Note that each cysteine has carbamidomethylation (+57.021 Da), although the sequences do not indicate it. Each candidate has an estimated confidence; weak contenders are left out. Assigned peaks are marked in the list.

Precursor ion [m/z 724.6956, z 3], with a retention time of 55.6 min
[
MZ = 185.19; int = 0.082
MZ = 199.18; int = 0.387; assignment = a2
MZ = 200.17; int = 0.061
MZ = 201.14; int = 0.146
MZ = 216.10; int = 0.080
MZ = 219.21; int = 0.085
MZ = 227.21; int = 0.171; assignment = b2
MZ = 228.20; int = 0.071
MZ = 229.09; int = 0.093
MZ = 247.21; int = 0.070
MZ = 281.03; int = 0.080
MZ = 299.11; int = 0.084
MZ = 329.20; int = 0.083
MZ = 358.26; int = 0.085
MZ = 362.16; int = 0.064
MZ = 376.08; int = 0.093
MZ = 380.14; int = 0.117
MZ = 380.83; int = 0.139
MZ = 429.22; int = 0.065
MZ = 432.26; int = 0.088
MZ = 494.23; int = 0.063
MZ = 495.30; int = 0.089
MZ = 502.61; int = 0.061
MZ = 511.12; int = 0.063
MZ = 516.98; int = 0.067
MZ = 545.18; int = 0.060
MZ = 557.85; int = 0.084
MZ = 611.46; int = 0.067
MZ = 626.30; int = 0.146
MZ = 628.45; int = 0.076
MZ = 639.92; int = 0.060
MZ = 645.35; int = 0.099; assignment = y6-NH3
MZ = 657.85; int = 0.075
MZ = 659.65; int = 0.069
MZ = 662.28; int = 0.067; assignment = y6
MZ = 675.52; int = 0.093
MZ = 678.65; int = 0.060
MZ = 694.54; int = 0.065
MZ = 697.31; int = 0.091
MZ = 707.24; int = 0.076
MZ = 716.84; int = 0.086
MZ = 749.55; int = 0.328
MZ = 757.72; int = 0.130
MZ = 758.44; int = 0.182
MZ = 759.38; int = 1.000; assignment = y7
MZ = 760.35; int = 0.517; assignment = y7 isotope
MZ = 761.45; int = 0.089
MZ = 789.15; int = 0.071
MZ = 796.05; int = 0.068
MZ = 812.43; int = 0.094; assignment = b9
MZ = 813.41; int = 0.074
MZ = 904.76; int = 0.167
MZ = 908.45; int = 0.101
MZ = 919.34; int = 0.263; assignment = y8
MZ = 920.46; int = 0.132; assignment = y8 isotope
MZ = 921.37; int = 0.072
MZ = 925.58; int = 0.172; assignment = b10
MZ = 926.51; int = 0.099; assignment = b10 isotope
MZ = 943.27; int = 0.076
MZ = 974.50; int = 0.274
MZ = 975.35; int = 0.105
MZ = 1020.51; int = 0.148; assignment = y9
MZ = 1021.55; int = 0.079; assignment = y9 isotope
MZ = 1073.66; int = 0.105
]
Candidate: LISSGAEPGILNTCPSSNQAR
Confidence: 90%
PTMs: only the fixed ones; Monoisotopic mass: 2171.0641 Da; Error: +0.4 ppm; Bond coverage: 7 of 20; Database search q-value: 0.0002; Protein match: Protein NEDD1 (Nedd1, P33215); Position in protein: 503-523; Organism: Mus musculus; Precursor neutral mass: 2171.065 Da; Stretches of unproven order: S3-G9, L11-N12, S16-R21

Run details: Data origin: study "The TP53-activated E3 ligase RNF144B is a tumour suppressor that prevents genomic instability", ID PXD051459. The analysed material came from Mus musculus. Recorded for this sample: material: oncogene-expressing (E1A, HRas G12V) mouse embryonic fibroblasts; genotype: control shRNA (Renilla); medium: DMEM with 10% FBS. The peptides result from digestion with trypsin. Instrument: Orbitrap Eclipse; fragmentation: HCD. Low-resolution MS/MS; allow 0.5 m/z on fragment masses.